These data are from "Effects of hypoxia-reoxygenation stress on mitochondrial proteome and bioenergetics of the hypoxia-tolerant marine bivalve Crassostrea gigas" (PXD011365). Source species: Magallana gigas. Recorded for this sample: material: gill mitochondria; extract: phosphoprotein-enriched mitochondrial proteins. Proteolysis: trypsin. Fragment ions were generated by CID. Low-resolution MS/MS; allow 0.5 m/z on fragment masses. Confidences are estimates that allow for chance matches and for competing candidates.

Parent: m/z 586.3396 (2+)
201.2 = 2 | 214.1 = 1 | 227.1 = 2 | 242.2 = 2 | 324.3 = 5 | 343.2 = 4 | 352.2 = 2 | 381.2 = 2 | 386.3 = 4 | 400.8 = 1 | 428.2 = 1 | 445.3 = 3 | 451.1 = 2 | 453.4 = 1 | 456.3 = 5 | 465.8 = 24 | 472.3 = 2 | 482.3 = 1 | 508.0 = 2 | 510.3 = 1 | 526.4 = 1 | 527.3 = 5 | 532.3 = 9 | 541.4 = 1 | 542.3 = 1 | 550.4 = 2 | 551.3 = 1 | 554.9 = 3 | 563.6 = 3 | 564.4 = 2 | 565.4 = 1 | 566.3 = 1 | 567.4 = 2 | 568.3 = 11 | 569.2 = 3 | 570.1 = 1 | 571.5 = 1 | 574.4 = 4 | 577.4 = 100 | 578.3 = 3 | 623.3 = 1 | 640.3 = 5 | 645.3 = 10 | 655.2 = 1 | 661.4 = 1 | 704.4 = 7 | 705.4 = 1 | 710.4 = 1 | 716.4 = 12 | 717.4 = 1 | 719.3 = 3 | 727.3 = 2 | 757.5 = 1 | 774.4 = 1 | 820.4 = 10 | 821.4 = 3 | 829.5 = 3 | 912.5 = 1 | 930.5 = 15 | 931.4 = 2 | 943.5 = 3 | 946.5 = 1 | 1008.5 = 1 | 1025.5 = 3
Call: DLNLALSNALK
Probability correct: 99%
Modifications: none | Calculated mass: 1170.6608 Da | Cleavages seen: 7 of 10 | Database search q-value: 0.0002
Matched peaks:
ion	m/z
parent-H2O²⁺	577.4
y7	716.4
y6	645.3
y5	532.3
b4	456.3
b5	527.3
b6	640.3
b3	343.2
y4	445.3
y9	943.5
y8	829.5
b10	1025.5
y2-H2O	242.2
y9²⁺	472.3
b7	727.3
y7 isotope	717.4